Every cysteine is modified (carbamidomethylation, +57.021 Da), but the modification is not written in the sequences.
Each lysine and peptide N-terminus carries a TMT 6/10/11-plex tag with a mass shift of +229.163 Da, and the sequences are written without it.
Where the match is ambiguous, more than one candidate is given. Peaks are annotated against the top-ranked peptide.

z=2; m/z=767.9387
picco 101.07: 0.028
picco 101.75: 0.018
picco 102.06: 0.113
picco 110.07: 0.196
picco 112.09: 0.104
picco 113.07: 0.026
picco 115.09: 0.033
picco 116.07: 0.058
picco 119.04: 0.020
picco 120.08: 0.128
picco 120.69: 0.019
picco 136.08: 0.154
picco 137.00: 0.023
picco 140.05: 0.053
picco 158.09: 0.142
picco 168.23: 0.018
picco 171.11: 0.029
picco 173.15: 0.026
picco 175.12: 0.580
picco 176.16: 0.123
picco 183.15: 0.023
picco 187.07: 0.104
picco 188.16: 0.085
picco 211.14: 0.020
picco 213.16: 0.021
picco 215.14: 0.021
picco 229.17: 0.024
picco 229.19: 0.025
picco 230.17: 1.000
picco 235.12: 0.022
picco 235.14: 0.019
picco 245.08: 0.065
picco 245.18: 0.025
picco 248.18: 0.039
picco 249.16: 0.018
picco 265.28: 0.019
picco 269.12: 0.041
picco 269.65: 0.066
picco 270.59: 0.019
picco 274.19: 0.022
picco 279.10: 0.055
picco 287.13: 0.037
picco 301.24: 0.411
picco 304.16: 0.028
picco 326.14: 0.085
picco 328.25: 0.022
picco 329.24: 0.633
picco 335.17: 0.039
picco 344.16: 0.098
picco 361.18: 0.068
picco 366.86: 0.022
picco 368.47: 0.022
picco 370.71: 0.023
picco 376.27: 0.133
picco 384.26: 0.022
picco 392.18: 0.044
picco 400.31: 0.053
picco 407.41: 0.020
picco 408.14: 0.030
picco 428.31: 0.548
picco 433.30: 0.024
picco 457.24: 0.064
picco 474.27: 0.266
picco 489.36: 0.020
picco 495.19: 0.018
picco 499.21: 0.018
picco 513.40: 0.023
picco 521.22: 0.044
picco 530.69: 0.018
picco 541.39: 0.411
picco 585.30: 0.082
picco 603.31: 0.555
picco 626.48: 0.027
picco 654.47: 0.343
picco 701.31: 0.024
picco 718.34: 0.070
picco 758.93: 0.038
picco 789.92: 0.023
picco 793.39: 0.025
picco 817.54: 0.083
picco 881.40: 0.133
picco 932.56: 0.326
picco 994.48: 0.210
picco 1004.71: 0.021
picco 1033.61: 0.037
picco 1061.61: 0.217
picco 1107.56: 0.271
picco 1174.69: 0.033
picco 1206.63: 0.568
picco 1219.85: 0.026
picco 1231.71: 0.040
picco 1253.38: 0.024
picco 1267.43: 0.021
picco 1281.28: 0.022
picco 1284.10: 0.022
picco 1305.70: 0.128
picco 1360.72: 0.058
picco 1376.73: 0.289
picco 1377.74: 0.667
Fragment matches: 175.12 is y1, 304.16 is y2, 361.18 is y3, 474.27 is y4, 603.31 is y5, 718.34 is y6, 881.40 is y7, 994.48 is y8, 1107.56 is y9, 1206.63 is y10, 329.24 is b1, 428.31 is b2, 541.39 is b3, 654.47 is b4, 817.54 is b5, 932.56 is b6, 1061.61 is b7, 1174.69 is b8, 1231.71 is b9, 158.09 is y1-NH3, 287.13 is y2-NH3, 344.16 is y3-NH3, 457.24 is y4-NH3, 585.30 is y5-H2O, 701.31 is y6-NH3, 301.24 is a1, 400.31 is a2, 513.40 is a3, 626.48 is a4, 1033.61 is a7, 758.93 is precursor-H2O(2+), 171.11 is int(LG), 187.07 is int(GE), 213.16 is int(VI), 245.08 is int(DE), 279.10 is int(YD), 392.18 is int(LYD), 408.14 is int(YDE), 521.22 is int(LYDE), 102.06 is immonium E, 112.09 is immonium R-NH3, 136.08 is immonium Y, 230.17 is tag ion
ID: VVILYDELGER (prob. 99%)
PTMs: only the fixed ones | Monoisotopic mass: 1533.8605 Da | Error: +1.5 ppm | Backbone bonds with an ion: 10 of 10 | Precursor neutral mass: 1533.863 Da | Order taken from the database: none

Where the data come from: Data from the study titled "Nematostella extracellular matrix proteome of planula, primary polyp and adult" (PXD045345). Organism(s): Nematostella vectensis. Recorded for this sample: material: decellularized mesoglea (extracellular matrix). The proteins had been digested by trypsin. Data were collected on Q Exactive.